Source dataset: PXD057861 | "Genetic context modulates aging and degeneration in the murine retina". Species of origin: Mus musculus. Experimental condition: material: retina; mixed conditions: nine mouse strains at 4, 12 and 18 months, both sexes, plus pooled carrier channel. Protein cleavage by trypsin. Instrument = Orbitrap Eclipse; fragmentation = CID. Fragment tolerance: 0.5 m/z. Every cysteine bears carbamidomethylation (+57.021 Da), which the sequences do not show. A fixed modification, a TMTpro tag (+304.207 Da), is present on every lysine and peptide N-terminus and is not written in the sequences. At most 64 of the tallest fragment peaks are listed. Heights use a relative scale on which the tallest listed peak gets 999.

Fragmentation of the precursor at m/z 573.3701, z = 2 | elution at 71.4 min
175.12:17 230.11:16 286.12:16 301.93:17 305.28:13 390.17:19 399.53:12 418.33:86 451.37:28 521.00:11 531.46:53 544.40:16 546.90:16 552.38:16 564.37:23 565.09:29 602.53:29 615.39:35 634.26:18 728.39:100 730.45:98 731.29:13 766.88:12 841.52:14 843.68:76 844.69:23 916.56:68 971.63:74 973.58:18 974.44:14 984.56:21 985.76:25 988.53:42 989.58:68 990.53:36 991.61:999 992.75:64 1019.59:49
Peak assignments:
728.39,y6+
730.45,b4+
418.33,b1+
843.68,b5+
971.63,b6+
531.46,b2+
615.39,y5+
602.53,b3+
564.37,precursor-H2O++
844.69,b5+ M+1
731.29,b4+ M+1
Call: LLAQIQR
Match confidence: very strong
Elemental formula: C45[13C]7H93N13[15N]2O13
Calculated monoisotopic mass: 1144.7253 Da
Bonds covered: 6 of 6
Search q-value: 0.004
Measured neutral mass: 1144.726 Da
Residues the ladder does not order: none